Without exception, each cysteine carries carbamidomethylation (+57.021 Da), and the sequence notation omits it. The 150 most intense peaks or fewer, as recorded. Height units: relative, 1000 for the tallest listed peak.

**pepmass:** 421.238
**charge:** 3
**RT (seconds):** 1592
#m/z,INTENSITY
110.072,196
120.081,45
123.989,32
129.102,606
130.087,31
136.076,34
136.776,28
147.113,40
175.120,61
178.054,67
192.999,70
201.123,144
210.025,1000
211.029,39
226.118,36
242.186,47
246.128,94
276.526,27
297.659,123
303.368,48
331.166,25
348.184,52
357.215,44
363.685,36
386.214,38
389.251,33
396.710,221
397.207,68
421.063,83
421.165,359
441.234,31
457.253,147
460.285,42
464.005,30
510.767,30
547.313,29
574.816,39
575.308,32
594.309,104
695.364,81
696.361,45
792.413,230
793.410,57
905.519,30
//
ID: LKDIPTHANPR, probability 99%
Formula: C55H92N18O16; Bond coverage: 9 of 10; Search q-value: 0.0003; Measured neutral mass: 1260.692 Da; Order taken from the database: N9-P10
Fragment ions:
H immonium	110.072
y1	175.120
b2	242.186
y5^2	297.659
y6^2	348.184
b3	357.215
y3	386.214
y7^2	396.710
y4	457.253
y9^2	510.767
y10^2	574.816
y5	594.309
y6	695.364
y6 iso1	696.361
y7	792.413
y7 iso1	793.410

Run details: Protease for the digest: trypsin. MS/MS on Q Exactive, fragmentation by HCD.